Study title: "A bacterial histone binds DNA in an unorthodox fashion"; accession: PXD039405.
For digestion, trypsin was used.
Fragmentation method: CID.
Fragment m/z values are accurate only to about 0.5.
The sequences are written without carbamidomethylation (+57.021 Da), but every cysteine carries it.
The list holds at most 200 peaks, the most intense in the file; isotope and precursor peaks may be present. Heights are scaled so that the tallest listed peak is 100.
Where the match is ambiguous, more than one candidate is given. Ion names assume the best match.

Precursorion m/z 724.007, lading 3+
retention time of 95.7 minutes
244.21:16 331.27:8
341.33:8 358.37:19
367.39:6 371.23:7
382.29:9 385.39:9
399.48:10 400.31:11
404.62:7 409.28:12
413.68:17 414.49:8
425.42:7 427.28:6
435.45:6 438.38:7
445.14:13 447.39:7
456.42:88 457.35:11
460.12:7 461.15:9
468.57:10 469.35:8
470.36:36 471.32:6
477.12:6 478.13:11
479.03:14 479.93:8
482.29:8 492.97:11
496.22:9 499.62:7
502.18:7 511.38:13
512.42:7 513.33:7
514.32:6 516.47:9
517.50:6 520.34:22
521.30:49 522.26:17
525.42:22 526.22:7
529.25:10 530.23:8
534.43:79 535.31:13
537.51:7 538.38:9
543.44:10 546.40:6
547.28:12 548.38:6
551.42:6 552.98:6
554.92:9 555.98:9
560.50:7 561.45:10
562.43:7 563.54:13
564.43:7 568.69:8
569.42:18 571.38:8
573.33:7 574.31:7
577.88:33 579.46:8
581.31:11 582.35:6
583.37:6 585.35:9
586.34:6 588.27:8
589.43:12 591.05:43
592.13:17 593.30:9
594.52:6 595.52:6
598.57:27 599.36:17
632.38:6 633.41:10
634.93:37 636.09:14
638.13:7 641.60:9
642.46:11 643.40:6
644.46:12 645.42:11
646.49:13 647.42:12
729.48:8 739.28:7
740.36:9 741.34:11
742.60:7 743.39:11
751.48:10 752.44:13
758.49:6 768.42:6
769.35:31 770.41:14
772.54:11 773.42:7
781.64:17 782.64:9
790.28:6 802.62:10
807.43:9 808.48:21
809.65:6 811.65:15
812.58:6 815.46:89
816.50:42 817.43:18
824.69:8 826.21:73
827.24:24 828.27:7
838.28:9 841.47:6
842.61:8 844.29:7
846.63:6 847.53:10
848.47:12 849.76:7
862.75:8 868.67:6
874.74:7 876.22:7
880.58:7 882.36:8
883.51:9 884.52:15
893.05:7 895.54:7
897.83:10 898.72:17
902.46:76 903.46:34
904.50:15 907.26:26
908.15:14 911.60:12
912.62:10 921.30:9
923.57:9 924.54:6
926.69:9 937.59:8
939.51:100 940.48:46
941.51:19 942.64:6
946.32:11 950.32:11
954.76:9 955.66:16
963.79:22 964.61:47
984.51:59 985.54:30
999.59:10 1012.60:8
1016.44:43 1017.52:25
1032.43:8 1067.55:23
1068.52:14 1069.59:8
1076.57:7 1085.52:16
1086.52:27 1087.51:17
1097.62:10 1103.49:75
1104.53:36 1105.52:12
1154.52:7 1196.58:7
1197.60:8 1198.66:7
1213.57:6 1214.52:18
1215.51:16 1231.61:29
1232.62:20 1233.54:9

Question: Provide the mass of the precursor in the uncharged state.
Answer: M = (m/z − 1.00728) × 3 = 2168.999 Da.

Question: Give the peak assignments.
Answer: b9 939.51 | y6 815.46 | b10++ 534.43 | y7 902.46 | y9 1103.49 | y4 521.30 | b9 M+1 940.48 | y8 1016.44 | y6 M+1 816.50 | b12++ 634.93 | y9 M+1 1104.53 | b9++ 470.36 | y7 M+1 903.46 | b11++ 577.88 | b7 769.35 | y10 1231.61 | y8 M+1 1017.52 | b10 1067.55 | y10 M+1 1232.62 | y4 M+1 522.26 | y13++ 781.64 | y2 244.21 | b10 M+1 1068.52 | b7 M+1 770.41 | b4 409.28 | b5 496.22 | b18++ 1012.60 | b11 1154.52

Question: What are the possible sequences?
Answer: PSSHSLCGIQSNSFFYNPK 0.99

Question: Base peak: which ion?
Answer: Ion b9 is the peak at m/z 939.51: the first 9 residues (PSSHSLCGI), charge 1+.

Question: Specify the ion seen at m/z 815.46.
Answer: That peak, m/z 815.46, is y6: the last 6 residues (FFYNPK), charge 1+.

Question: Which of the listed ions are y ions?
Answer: y2, y4, y6, y7, y8, y9, y10 and y13.